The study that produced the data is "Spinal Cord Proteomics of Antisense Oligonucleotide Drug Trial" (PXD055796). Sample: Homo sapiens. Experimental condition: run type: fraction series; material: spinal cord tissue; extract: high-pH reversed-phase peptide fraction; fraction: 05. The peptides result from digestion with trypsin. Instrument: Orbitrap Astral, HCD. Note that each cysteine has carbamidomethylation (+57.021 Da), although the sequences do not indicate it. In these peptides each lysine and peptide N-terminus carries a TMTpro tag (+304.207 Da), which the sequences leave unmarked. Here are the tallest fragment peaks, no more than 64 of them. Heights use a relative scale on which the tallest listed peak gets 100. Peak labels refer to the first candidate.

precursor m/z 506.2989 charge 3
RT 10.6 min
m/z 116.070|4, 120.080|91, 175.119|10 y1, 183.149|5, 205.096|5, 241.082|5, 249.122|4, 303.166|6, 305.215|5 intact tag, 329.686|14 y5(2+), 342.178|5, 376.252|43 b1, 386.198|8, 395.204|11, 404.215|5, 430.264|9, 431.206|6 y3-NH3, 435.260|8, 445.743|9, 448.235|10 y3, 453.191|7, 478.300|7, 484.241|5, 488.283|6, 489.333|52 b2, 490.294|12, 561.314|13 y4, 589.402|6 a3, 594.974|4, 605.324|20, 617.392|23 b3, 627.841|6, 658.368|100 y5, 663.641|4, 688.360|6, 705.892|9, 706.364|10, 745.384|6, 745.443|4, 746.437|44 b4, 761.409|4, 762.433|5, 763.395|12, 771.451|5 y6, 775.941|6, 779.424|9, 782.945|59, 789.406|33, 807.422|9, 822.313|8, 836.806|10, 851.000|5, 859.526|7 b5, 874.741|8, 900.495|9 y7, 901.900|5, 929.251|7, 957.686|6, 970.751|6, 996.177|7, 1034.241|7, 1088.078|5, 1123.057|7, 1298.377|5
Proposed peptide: ALQELPLCLR
Match confidence: 99%
Other possibilities: none found
Modified residues: only the fixed ones | Molecular formula: C61[13C]7H118N16[15N]2O18S | Precursor mass error: -1.3 ppm | Matched intensity: 41% | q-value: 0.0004 | Precursor neutral mass: 1515.875 Da